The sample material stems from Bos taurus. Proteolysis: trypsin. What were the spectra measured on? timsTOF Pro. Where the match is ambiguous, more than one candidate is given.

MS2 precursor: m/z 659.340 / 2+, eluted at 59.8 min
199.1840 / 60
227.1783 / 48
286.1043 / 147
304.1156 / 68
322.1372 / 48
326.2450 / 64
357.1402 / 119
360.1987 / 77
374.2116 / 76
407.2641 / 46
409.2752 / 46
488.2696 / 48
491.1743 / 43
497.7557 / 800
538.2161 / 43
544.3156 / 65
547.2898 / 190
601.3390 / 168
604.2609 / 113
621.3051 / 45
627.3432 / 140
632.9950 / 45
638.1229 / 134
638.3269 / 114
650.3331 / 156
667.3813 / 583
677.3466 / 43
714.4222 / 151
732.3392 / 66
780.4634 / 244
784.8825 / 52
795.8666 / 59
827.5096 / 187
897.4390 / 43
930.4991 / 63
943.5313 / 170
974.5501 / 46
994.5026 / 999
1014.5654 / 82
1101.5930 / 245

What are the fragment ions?
360.1987,y3 +ANR
601.3390,y5 +QL
714.4222,y6 +L
827.5096,y7 +L
974.5501,y8 +M[+15.9949]
544.3156,y9²⁺ +I
491.1743,b4
604.2609,b5 +L
627.3432,p-CH4SO²⁺
650.3331,p-H2O²⁺

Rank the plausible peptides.
  N[+0.9840]DIM[+15.9949]LLQLANR (90%)

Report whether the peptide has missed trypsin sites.
No site was missed.

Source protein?
Peptidase S1 domain-containing protein (LOC505658, A0AAA9TPH0), residues 174 to 184 (shared; other genes: 1).

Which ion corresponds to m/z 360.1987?
m/z 360.1987 is due to y3, that is, the last 3 residues (ANR), charge 1+.

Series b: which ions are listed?
b4 and b5.